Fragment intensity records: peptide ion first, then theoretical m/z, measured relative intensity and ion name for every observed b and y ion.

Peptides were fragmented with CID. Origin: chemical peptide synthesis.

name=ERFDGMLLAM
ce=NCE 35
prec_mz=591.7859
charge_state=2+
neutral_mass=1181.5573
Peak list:
productMz 221.095 h 18 id y2
productMz 286.151 h 1 id b2
productMz 303.138 h 1 id b5++
productMz 334.180 h 6 id y3
productMz 368.658 h 1 id b6++
productMz 425.200 h 4 id b7++
productMz 433.219 h 1 id b3
productMz 447.264 h 5 id y4
productMz 481.742 h 21 id b8++
productMz 517.260 h 100 id b9++
productMz 527.265 h 1 id y9++
productMz 548.246 h 6 id b4
productMz 578.304 h 1 id y5
productMz 605.268 h 1 id b5
productMz 635.326 h 1 id y6
productMz 736.308 h 6 id b6
productMz 750.352 h 1 id y7
productMz 849.392 h 15 id b7
productMz 897.421 h 1 id y8
productMz 962.476 h 40 id b8
productMz 1033.514 h 20 id b9
productMz 1053.522 h 1 id y9

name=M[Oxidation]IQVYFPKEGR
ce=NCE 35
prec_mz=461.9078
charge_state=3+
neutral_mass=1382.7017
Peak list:
productMz 175.119 h 1 id y1
productMz 181.095 h 1 id y3++
productMz 232.140 h 5 id y2
productMz 245.143 h 1 id y4++
productMz 261.127 h 12 id b2
productMz 293.669 h 10 id y5++
productMz 361.183 h 3 id y3
productMz 367.203 h 27 id y6++
productMz 389.185 h 9 id b3
productMz 448.735 h 31 id y7++
productMz 488.254 h 5 id b4
productMz 489.278 h 2 id y4
productMz 498.269 h 49 id y8++
productMz 512.270 h 1 id b8++
productMz 562.298 h 100 id y9++
productMz 576.792 h 2 id b9++
productMz 586.331 h 7 id y5
productMz 605.302 h 1 id b10++
productMz 618.840 h 18 id y10++
productMz 651.317 h 4 id b5
productMz 733.399 h 2 id y6
productMz 798.385 h 2 id b6
productMz 896.462 h 2 id y7
productMz 1023.533 h 1 id b8

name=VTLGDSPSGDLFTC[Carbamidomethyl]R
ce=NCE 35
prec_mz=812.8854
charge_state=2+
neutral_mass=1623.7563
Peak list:
productMz 314.207 h 1 id b3
productMz 335.150 h 7 id y2
productMz 371.229 h 2 id b4
productMz 436.197 h 20 id y3
productMz 478.219 h 1 id y8++
productMz 486.256 h 7 id b5
productMz 526.745 h 5 id y9++
productMz 570.261 h 5 id y10++
productMz 573.288 h 13 id b6
productMz 583.266 h 23 id y4
productMz 656.285 h 8 id y12++
productMz 696.350 h 17 id y5
productMz 712.827 h 100 id y13++
productMz 757.373 h 7 id b8
productMz 763.351 h 15 id y14++
productMz 868.398 h 13 id y7
productMz 929.421 h 9 id b10
productMz 955.430 h 10 id y8
productMz 1042.505 h 12 id b11
productMz 1052.483 h 100 id y9
productMz 1139.515 h 42 id y10
productMz 1189.573 h 13 id b12
productMz 1254.542 h 14 id y11
productMz 1290.621 h 4 id b13
productMz 1311.563 h 25 id y12
productMz 1424.647 h 5 id y13
productMz 1450.652 h 4 id b14
productMz 1525.695 h 1 id y14

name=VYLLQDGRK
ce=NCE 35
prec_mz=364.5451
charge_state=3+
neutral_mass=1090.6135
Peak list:
productMz 147.113 h 1 id y1
productMz 152.111 h 1 id y2++
productMz 180.621 h 1 id y3++
productMz 238.135 h 1 id y4++
productMz 263.139 h 12 id b2
productMz 302.164 h 1 id y5++
productMz 303.214 h 1 id y2
productMz 358.706 h 5 id y6++
productMz 360.235 h 1 id y3
productMz 376.223 h 1 id b3
productMz 415.248 h 100 id y7++
productMz 473.261 h 1 id b8++
productMz 475.262 h 1 id y4
productMz 489.307 h 1 id b4
productMz 496.780 h 24 id y8++
productMz 603.321 h 1 id y5
productMz 617.366 h 1 id b5
productMz 716.405 h 1 id y6
productMz 732.393 h 1 id b6

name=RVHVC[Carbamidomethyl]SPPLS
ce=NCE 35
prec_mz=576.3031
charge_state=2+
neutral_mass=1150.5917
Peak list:
productMz 219.134 h 1 id y2
productMz 256.177 h 2 id b2
productMz 316.187 h 4 id y3
productMz 370.187 h 2 id b6++
productMz 393.236 h 7 id b3
productMz 413.239 h 40 id y4
productMz 418.713 h 14 id b7++
productMz 467.240 h 31 id b8++
productMz 492.304 h 18 id b4
productMz 498.253 h 1 id y9++
productMz 500.271 h 12 id y5
productMz 523.782 h 100 id b9++
productMz 652.335 h 16 id b5
productMz 660.302 h 7 id y6
productMz 739.367 h 36 id b6
productMz 759.371 h 4 id y7
productMz 836.420 h 3 id b7
productMz 896.429 h 3 id y8
productMz 933.472 h 1 id b8
productMz 995.498 h 1 id y9
productMz 1046.556 h 1 id b9

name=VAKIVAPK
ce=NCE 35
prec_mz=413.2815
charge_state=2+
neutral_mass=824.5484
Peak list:
productMz 147.113 h 10 id y1
productMz 171.113 h 11 id b2
productMz 206.650 h 1 id b4++
productMz 244.166 h 56 id y2
productMz 256.184 h 1 id b5++
productMz 264.181 h 1 id y5++
productMz 299.208 h 12 id b3
productMz 315.203 h 28 id y3
productMz 328.229 h 100 id y6++
productMz 340.229 h 1 id b7++
productMz 363.747 h 59 id y7++
productMz 414.271 h 1 id y4
productMz 511.360 h 22 id b5
productMz 527.355 h 66 id y5
productMz 582.397 h 43 id b6
productMz 655.450 h 45 id y6
productMz 679.450 h 13 id b7
productMz 726.487 h 13 id y7

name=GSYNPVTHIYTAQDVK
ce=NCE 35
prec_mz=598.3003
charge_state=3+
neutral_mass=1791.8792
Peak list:
productMz 181.108 h 1 id y3++
productMz 245.137 h 1 id y4++
productMz 246.181 h 4 id y2
productMz 280.656 h 1 id y5++
productMz 308.124 h 1 id b3
productMz 331.179 h 1 id y6++
productMz 361.208 h 1 id y3
productMz 412.711 h 2 id y7++
productMz 422.167 h 9 id b4
productMz 428.701 h 1 id b8++
productMz 469.253 h 1 id y8++
productMz 485.243 h 5 id b9++
productMz 489.267 h 2 id y4
productMz 519.220 h 1 id b5
productMz 560.304 h 5 id y5
productMz 566.775 h 14 id b10++
productMz 588.306 h 4 id y10++
productMz 617.299 h 3 id b11++
productMz 618.288 h 1 id b6
productMz 637.841 h 2 id y11++
productMz 652.817 h 2 id b12++
productMz 661.352 h 19 id y6
productMz 686.367 h 100 id y12++
productMz 716.846 h 1 id b13++
productMz 719.336 h 1 id b7
productMz 774.360 h 6 id b14++
productMz 824.920 h 29 id y14++
productMz 856.395 h 1 id b8
productMz 868.436 h 1 id y15++
productMz 937.499 h 1 id y8
productMz 969.479 h 2 id b9
productMz 1074.558 h 1 id y9
productMz 1132.542 h 1 id b10
productMz 1175.605 h 1 id y10
productMz 1233.590 h 1 id b11
productMz 1304.627 h 1 id b12

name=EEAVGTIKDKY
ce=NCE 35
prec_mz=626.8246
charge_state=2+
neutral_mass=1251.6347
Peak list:
productMz 182.081 h 4 id y1
productMz 259.092 h 6 id b2
productMz 310.176 h 9 id y2
productMz 330.130 h 16 id b3
productMz 384.219 h 3 id y6++
productMz 412.729 h 8 id y7++
productMz 425.203 h 7 id y3
productMz 429.198 h 7 id b4
productMz 462.263 h 6 id y8++
productMz 497.782 h 28 id y9++
productMz 536.288 h 100 id b10++
productMz 553.298 h 21 id y4
productMz 562.303 h 10 id y10++
productMz 587.267 h 7 id b6
productMz 666.382 h 11 id y5
productMz 700.351 h 5 id b7
productMz 767.430 h 10 id y6
productMz 824.451 h 68 id y7
productMz 828.446 h 2 id b8
productMz 923.520 h 13 id y8
productMz 943.473 h 12 id b9
productMz 994.557 h 13 id y9
productMz 1071.568 h 9 id b10

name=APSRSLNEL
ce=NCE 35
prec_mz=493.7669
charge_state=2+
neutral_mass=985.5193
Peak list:
productMz 169.097 h 3 id b2
productMz 250.135 h 1 id b5++
productMz 256.129 h 1 id b3
productMz 261.145 h 4 id y2
productMz 306.677 h 1 id b6++
productMz 363.698 h 6 id b7++
productMz 366.206 h 1 id y6++
productMz 375.187 h 10 id y3
productMz 409.722 h 2 id y7++
productMz 412.230 h 9 id b4
productMz 428.220 h 100 id b8++
productMz 458.248 h 63 id y8++
productMz 488.271 h 1 id y4
productMz 499.262 h 1 id b5
productMz 575.304 h 2 id y5
productMz 612.346 h 27 id b6
productMz 726.389 h 33 id b7
productMz 731.405 h 2 id y6
productMz 818.437 h 18 id y7
productMz 855.432 h 18 id b8
productMz 915.489 h 1 id y8

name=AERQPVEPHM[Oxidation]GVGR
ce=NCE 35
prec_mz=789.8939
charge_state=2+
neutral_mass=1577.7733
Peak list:
productMz 232.140 h 1 id y2
productMz 331.209 h 1 id y3
productMz 357.188 h 20 id b3
productMz 388.230 h 6 id y4
productMz 405.709 h 1 id b7++
productMz 454.235 h 1 id b8++
productMz 485.247 h 12 id b4
productMz 522.765 h 3 id b9++
productMz 535.266 h 3 id y5
productMz 547.774 h 2 id y10++
productMz 582.299 h 2 id b5
productMz 596.282 h 3 id b10++
productMz 624.793 h 2 id b11++
productMz 672.325 h 4 id y6
productMz 674.327 h 3 id b12++
productMz 681.368 h 12 id b6
productMz 689.854 h 61 id y12++
productMz 754.375 h 3 id y13++
productMz 769.377 h 54 id y7
productMz 810.410 h 100 id b7
productMz 898.420 h 3 id y8
productMz 907.463 h 1 id b8
productMz 997.488 h 1 id y9
productMz 1044.522 h 8 id b9
productMz 1094.541 h 22 id y10
productMz 1191.557 h 3 id b10
productMz 1222.600 h 11 id y11
productMz 1248.579 h 1 id b11
productMz 1347.647 h 1 id b12
productMz 1404.669 h 2 id b13

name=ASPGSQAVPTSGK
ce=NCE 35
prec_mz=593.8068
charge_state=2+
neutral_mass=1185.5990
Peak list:
productMz 204.134 h 1 id y2
productMz 256.129 h 1 id b3
productMz 291.166 h 1 id y3
productMz 313.151 h 1 id b4
productMz 392.214 h 1 id y4
productMz 394.219 h 1 id y8++
productMz 400.183 h 1 id b5
productMz 437.735 h 1 id y9++
productMz 466.246 h 1 id y10++
productMz 489.267 h 18 id y5
productMz 514.772 h 100 id y11++
productMz 528.241 h 1 id b6
productMz 558.288 h 1 id y12++
productMz 588.335 h 2 id y6
productMz 599.278 h 1 id b7
productMz 659.372 h 2 id y7
productMz 698.347 h 12 id b8
productMz 787.431 h 1 id y8
productMz 795.400 h 1 id b9
productMz 874.463 h 1 id y9
productMz 896.447 h 1 id b10
productMz 931.484 h 1 id y10
productMz 983.479 h 1 id b11
productMz 1028.537 h 1 id y11
productMz 1040.501 h 1 id b12